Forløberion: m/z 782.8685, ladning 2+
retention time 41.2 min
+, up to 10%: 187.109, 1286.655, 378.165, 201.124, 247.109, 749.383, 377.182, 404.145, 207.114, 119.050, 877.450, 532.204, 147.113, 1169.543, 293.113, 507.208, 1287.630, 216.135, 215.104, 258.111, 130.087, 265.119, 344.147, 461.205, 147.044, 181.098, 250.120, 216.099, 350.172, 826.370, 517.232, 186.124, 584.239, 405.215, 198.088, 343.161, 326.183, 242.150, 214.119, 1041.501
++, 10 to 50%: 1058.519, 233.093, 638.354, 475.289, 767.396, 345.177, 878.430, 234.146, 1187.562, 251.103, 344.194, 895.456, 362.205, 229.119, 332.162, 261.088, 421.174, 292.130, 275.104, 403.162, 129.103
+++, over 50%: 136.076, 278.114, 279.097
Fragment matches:
- y(1)-H2O, 129.103
- y(1)-NH3, 130.087
- Imm-Y, 136.076
- y(1), 147.113
- internal-N(deam)V-CO, 187.109
- internal-QS-H2O, 198.088
- internal-VE-CO, 201.124
- internal-N(deam)V, 215.104
- internal-QS, 216.099
- y(2)-H2O, 216.135
- internal-VE, 229.119
- y(2), 234.146
- internal-LQ, 242.150
- a(2), 251.103
- internal-QE, 258.111
- b(2)-H2O, 261.088
- internal-EY-CO, 265.119
- internal-EY-H2O, 275.104
- b(2), 279.097
- internal-YQ, 292.130
- internal-EY, 293.113
- internal-N(deam)VE, 344.147
- y(3)-H2O, 344.194
- y(3)-NH3, 345.177
- a(3), 350.172
- y(3), 362.205
- b(3), 378.165
- internal-EYQ-H2O, 403.162
- internal-YLQ, 405.215
- internal-EYQ, 421.174
- y(4), 475.289
- b(4), 507.208
- internal-YQEY, 584.239
- y(5), 638.354
- y(6)-H2O, 749.383
- y(6), 767.396
- y(7)-H2O, 877.450
- y(7)-NH3, 878.430
- y(7), 895.456
- y(8)-NH3, 1041.501
- y(8), 1058.519
- y(9)-H2O, 1169.543
- y(9), 1187.562
Match: YN(deam)VEYQEYLQSK (prob. 0.60); or YNVEYQEYLQSK with an M+1 precursor (prob. 0.30)
Source protein: AMSH-like protease (STAMBPL1, Q96FJ0); Species: Homo sapiens; Neutral mass: 1563.722 Da

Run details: The origin of the sample is Homo sapiens. Protease used: trypsin. Fragmentation was carried out by HCD.